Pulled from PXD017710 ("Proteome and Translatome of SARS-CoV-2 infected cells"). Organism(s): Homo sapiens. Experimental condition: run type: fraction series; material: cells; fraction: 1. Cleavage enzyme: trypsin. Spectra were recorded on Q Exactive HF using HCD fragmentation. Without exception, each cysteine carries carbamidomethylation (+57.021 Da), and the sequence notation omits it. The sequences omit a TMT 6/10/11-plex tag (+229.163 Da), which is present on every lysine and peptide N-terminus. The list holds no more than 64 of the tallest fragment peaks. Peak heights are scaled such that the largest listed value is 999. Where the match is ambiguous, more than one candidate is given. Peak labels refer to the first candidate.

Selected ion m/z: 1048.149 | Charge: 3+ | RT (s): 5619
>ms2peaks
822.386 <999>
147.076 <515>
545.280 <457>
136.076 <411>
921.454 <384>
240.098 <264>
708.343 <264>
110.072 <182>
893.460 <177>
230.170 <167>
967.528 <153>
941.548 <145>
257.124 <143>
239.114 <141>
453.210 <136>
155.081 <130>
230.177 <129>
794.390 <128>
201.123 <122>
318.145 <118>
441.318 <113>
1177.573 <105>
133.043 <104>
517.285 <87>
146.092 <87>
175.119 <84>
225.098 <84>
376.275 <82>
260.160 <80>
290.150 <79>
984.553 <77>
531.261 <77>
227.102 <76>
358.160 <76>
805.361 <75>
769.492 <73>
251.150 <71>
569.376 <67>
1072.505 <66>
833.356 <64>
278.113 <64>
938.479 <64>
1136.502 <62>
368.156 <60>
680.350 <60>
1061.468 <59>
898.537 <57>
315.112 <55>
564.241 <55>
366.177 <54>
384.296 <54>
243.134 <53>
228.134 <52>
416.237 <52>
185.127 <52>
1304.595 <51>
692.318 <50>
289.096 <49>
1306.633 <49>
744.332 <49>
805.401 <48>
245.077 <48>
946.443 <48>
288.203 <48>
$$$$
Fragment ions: y1+ at 147.076, y2+ at 260.160, b2+ at 416.237, b3+ at 545.280, b4+ at 708.343, b5+ at 822.386, b6+ at 921.454, b8+ at 1177.573, y2-NH3+ at 243.134, y3-NH3+ at 358.160, b5-NH3+ at 805.361, a3+ at 517.285, a4+ at 680.350, a5+ at 794.390, a6+ at 893.460, int(PG) at 155.081, int(SH) at 225.098, int(VQ) at 228.134, int(ED) at 245.077, int(HL) at 251.150, int(QQ) at 257.124, int(YN) at 278.113, int(QC) at 289.096, int(CPG) at 315.112, int(PGY) at 318.145, int(HLD) at 366.177, int(SHLD) at 453.210, imm. H at 110.072, imm. C(cam) at 133.043, imm. Y at 136.076, intact tag at 230.170
Putative peptide: EGEYNVQQQCPGYYQSHLDLEDLQ
Confidence: 90%
Runners-up: n/a
PTMs: only the fixed ones
Chemical formula: C133[13C]4H201N34[15N]O48S
Protein: Mucin-16 (MUC16, Q8WXI7)
Organism: Homo sapiens
Residues whose order the peaks leave open: E1-G2, Q9-D22